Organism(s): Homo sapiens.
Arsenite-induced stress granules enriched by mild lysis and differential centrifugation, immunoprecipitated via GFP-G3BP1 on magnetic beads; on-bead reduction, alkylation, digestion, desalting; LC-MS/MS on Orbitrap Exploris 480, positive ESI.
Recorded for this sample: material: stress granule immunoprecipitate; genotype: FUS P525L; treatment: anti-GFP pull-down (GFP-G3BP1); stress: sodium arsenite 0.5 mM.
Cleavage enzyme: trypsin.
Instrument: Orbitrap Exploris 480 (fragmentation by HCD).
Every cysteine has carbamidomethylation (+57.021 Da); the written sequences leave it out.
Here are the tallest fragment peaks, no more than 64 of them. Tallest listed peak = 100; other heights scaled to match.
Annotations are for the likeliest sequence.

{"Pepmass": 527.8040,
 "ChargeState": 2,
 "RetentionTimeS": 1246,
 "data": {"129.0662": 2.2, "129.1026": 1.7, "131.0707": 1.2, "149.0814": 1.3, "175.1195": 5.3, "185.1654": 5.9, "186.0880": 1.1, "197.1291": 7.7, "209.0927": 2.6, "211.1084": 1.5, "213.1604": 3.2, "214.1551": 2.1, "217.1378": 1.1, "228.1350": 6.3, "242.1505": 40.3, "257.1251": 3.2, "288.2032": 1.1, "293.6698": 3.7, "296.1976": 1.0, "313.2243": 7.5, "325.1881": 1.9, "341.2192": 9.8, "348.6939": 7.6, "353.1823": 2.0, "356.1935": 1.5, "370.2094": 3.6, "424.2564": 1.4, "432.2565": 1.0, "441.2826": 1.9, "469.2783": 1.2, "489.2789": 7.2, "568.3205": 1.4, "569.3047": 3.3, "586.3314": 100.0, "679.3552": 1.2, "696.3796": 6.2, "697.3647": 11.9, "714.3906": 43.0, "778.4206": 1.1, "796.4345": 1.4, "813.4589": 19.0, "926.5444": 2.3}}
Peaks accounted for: 175.12 [y1+], 214.16 [int(IQ-CO)], 228.14 [b3+], 242.15 [int(IQ)], 288.20 [y2+], 293.67 [y6++], 313.22 [a4+], 341.22 [b4+], 348.69 [y7-H2O++], 432.26 [y4+], 441.28 [a5+], 469.28 [b5+], 489.28 [y5+], 568.32 [y6-H2O+], 569.30 [y6-NH3+], 586.33 [y6+], 696.38 [y7-H2O+], 697.36 [y7-NH3+], 714.39 [y7+]
Best hit: GGLIQPGGSLR [very high]
Mods: none
Formula: C45H79N15O14
Calculated mass: 1053.5931 Da
Matched intensity: 79%
Bonds covered: 7 of 10
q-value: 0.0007
Precursor neutral mass: 1053.593 Da
Peptide ends: one end was not made by the enzyme
Residues the ladder does not order: G1-L3, G8-S9